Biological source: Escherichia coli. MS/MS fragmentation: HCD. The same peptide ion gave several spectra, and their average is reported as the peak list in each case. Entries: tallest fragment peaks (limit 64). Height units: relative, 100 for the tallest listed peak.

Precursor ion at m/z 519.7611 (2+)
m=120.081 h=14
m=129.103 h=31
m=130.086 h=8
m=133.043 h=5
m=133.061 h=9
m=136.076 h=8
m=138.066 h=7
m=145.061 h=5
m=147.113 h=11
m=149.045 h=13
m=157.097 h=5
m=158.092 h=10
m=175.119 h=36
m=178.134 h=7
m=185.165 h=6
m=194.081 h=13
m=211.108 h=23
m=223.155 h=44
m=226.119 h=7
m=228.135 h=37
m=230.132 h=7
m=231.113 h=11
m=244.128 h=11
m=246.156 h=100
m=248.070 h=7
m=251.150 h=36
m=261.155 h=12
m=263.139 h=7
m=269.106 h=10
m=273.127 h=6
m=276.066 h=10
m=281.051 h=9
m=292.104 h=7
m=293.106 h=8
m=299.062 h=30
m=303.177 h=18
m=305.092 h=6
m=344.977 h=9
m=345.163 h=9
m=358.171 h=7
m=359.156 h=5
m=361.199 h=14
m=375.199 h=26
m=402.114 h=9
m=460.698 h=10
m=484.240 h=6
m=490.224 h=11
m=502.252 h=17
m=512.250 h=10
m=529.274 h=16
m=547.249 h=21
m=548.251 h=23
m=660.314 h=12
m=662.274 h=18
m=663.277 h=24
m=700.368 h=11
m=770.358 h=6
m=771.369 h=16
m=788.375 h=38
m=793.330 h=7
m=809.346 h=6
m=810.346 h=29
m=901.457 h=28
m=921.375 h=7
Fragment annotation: 175.12: y1 +R, 303.18: y2 +Q, 529.27: y4 +PE, 660.31: y5 +M, 788.38: y6 +Q, 901.46: y7 +L, 251.15: b2 +HL, 158.09: y1-NH3, 512.25: y4-NH3, 770.36: y6-H2O, 361.20: b3-H2O, 223.16: a2
Likeliest peptide: HLQMPEQR (confidence 0.99)
Calculated monoisotopic mass: 1037.5076 Da
Matched intensity: 27%
Bonds covered: 6 of 7
Protein: Succinate dehydrogenase iron-sulfur subunit (sdhB, P07014)
Protein positions: 133-140
Stretches of unproven order: P5-E6